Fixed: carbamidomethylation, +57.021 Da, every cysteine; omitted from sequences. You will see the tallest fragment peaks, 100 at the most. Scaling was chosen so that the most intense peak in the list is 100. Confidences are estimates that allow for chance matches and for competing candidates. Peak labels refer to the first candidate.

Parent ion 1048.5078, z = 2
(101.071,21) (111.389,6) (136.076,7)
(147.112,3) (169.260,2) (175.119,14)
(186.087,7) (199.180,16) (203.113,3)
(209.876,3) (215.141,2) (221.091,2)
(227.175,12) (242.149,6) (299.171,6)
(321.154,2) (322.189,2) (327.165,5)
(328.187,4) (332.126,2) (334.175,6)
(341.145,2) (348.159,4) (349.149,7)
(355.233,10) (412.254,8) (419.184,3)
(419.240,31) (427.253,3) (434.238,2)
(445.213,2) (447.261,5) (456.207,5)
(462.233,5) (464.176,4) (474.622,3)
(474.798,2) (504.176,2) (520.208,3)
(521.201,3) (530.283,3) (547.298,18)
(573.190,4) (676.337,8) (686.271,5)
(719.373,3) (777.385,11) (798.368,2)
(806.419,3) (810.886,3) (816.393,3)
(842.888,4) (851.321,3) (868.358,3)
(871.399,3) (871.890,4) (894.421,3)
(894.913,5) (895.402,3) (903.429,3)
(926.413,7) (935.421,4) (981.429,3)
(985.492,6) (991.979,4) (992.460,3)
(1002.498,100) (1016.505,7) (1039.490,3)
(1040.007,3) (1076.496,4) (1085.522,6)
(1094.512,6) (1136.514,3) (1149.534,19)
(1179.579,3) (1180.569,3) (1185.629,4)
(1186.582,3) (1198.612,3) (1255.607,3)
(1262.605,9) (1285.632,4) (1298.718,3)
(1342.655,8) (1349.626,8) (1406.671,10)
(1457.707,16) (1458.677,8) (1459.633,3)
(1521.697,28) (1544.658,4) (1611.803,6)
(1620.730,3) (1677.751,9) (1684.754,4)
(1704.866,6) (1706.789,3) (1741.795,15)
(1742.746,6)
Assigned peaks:
175.12	y1 +R
322.19	y2 +F
419.24	y3 +P
547.30	y4 +Q
676.34	y5 +E
777.39	y6 +T
1002.50	y8 +PQ
1149.53	y9 +M[Oxidation]
1262.61	y10 +L
1349.63	y11 +S
1406.67	y12 +G
1521.70	y13 +N[Deamidated]
1684.75	y14 +Y
842.89	y14++
1741.80	y15 +G
871.40	y15++
935.42	y16++ +Q
991.98	y17++ +L
227.18	b2 +IL
355.23	b3 +Q
412.25	b4 +G
1094.51	b10
1677.75	b15
530.28	y4-NH3
985.49	y8-NH3
1198.61	y10-CH4SO
1457.71	y13-CH4SO
810.89	y14-CH4SO++
903.43	y16-CH4SO++
926.41	y16-H2O++
816.39	b8-H2O
1076.50	b10-H2O
199.18	a2
1016.51	prec-CH4SO++
1039.49	prec-H2O++
1040.01	prec-NH3++
186.09	QG internal
221.09	GY internal
242.15	LQ internal
299.17	LQG internal
327.17	PQT internal
348.16	SLM[Oxidation] internal
349.15	QGY internal
445.21	SLM[Oxidation]P internal
456.21	PQTE internal
462.23	LQGY internal
464.18	QGYN[Deamidated] internal
101.07	Q immonium
136.08	Y immonium
ID: ILQGYN[Deamidated]GSLM[Oxidation]PQTEQPFR
Reliability: 0.99
Also possible: n/a
PTMs: deamidation on N6 and oxidation on M10 | Monoisotopic mass: 2095.0044 Da | Precursor error: -1.6 ppm | Intensity explained: 73% | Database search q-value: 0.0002 | Species: Marchantia polymorpha | Neutral mass: 2095.001 Da

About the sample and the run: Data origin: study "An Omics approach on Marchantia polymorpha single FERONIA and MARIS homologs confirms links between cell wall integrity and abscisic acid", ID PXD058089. The sample originates from Marchantia polymorpha. Enzyme: trypsin. MS2 spectra: HCD, acquired on Q Exactive Plus.